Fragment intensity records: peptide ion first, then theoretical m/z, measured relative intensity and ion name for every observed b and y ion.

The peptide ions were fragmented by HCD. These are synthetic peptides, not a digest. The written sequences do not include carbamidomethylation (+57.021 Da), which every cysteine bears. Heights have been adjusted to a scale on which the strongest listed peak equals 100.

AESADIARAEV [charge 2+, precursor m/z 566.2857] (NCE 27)
118.086 : 5 = y1
201.087 : 60 = b2
247.129 : 1 = y2
288.119 : 14 = b3
318.166 : 1 = y3
359.156 : 2 = b4
407.706 : 3 = b8^2+
422.730 : 1 = y8^2+
443.225 : 1 = b9^2+
466.246 : 2 = y9^2+
474.183 : 7 = b5
474.267 : 11 = y4
507.746 : 2 = b10^2+
530.767 : 1 = y10^2+
545.304 : 46 = y5
587.267 : 2 = b6
658.388 : 28 = y6
773.415 : 59 = y7
814.405 : 16 = b8
844.452 : 28 = y8
885.442 : 5 = b9
931.484 : 100 = y9
1014.485 : 8 = b10
1060.527 : 1 = y10

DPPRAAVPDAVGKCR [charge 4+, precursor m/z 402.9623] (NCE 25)
175.119 : 1 = y1
207.116 : 1 = y5^3+
213.087 : 7 = b2
232.126 : 1 = y3^2+
233.624 : 1 = b4^2+
260.637 : 2 = y4^2+
269.138 : 1 = y7^3+
269.143 : 1 = b5^2+
301.489 : 10 = y8^3+
304.661 : 4 = b6^2+
310.171 : 2 = y5^2+
334.511 : 1 = y9^3+
335.150 : 1 = y2
345.689 : 9 = y6^2+
354.195 : 4 = b7^2+
402.722 : 6 = b8^2+
433.903 : 2 = y12^3+
451.729 : 42 = y8^2+
463.245 : 1 = y3
466.254 : 100 = y13^3+
495.754 : 1 = b10^2+
498.605 : 7 = y14^3+
501.263 : 2 = y9^2+
520.266 : 11 = y4
536.782 : 1 = y10^2+
537.278 : 1 = b5
572.301 : 1 = y11^2+
608.315 : 4 = b6
619.334 : 2 = y5
690.372 : 1 = y6
707.383 : 4 = b7
804.436 : 1 = b8
805.398 : 1 = y7
902.451 : 1 = y8
919.463 : 1 = b9

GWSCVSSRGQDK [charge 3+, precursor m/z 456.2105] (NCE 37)
147.113 : 74 = y1
244.108 : 27 = b2
262.140 : 14 = y2
389.196 : 17 = y7^2+
438.730 : 7 = y8^2+
447.220 : 6 = y4
518.746 : 17 = y9^2+
562.262 : 38 = y10^2+
690.353 : 20 = y6
777.385 : 100 = y7
876.453 : 58 = y8
977.426 : 16 = b9

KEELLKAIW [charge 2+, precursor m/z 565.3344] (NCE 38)
205.097 : 100 = y1
258.145 : 16 = b2
318.181 : 34 = y2
371.229 : 8 = b6^2+
387.187 : 12 = b3
406.747 : 29 = b7^2+
463.289 : 8 = b8^2+
500.271 : 21 = b4
517.313 : 26 = y4
613.356 : 61 = b5
630.397 : 34 = y5
741.451 : 31 = b6
743.481 : 4 = y6
812.488 : 60 = b7
872.524 : 6 = y7
925.572 : 19 = b8
1001.567 : 6 = y8

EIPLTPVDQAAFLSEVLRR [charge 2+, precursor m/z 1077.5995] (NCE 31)
175.119 : 18 = y1
243.134 : 4 = b2
331.220 : 1 = y2
340.187 : 4 = b3
444.304 : 1 = y3
453.271 : 3 = b4
543.373 : 6 = y4
554.318 : 8 = b5
645.370 : 100 = y11^2+
672.415 : 1 = y5
702.883 : 3 = y12^2+
759.447 : 2 = y6
800.944 : 16 = y14^2+
851.468 : 6 = y15^2+
865.467 : 4 = b8
956.536 : 49 = y17^2+
1013.078 : 17 = y18^2+
1019.600 : 2 = y8
1064.562 : 1 = b10
1090.637 : 1 = y9
1161.674 : 2 = y10
1289.732 : 13 = y11
1600.881 : 3 = y14

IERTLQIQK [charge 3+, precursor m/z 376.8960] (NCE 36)
147.113 : 55 = y1
200.121 : 1 = b3^2+
243.134 : 7 = b2
250.645 : 4 = b4^2+
275.171 : 25 = y2
307.187 : 1 = b5^2+
388.255 : 22 = y3
399.235 : 24 = b3
443.777 : 5 = y7^2+
500.283 : 100 = b4
508.298 : 13 = y8^2+
516.314 : 5 = y4
613.367 : 22 = b5
730.446 : 2 = y6
741.425 : 61 = b6

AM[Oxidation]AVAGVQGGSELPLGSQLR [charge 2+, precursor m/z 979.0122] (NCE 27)
175.119 : 10 = y1
219.080 : 23 = b2
288.203 : 7 = y2
290.117 : 52 = b3
389.185 : 38 = b4
460.222 : 23 = b5
517.244 : 22 = b6
560.315 : 17 = y5
616.312 : 35 = b7
671.360 : 7 = y13^2+
744.371 : 15 = b8
770.452 : 100 = y7
784.923 : 11 = y16^2+
801.392 : 7 = b9
834.457 : 10 = y17^2+
883.536 : 29 = y8
1012.579 : 12 = y9
1074.488 : 7 = b12
1099.611 : 14 = y10
1156.632 : 24 = y11
1187.573 : 10 = b13
1213.654 : 67 = y12
1341.712 : 88 = y13
1440.781 : 17 = y14
1497.802 : 54 = y15
1568.839 : 58 = y16

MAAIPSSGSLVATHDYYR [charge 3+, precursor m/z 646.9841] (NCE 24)
175.119 : 1 = y1
203.085 : 7 = b2
274.122 : 28 = b3
387.206 : 8 = b4
501.246 : 1 = y3
512.746 : 1 = y8^2+
616.273 : 1 = y4
641.315 : 1 = y11^2+
684.831 : 2 = y12^2+
728.347 : 3 = y13^2+
753.331 : 1 = y5
776.873 : 100 = y14^2+
833.415 : 4 = y15^2+
854.379 : 1 = y6
868.934 : 8 = y16^2+
904.452 : 3 = y17^2+
925.416 : 3 = y7
1024.485 : 2 = y8
1137.569 : 1 = y9
1281.622 : 1 = y11

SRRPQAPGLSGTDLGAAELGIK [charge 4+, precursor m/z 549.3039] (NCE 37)
147.113 : 13 = y1
260.197 : 5 = y2
284.160 : 2 = b8^3+
317.218 : 9 = y3
425.736 : 8 = b8^2+
430.302 : 7 = y4
482.278 : 15 = b9^2+
525.794 : 9 = b10^2+
554.305 : 13 = b11^2+
559.345 : 6 = y5
604.828 : 4 = b12^2+
630.382 : 16 = y6
662.342 : 100 = b13^2+
701.419 : 8 = y7
747.395 : 10 = b15^2+
758.441 : 28 = y8
782.913 : 2 = b16^2+
871.525 : 4 = y9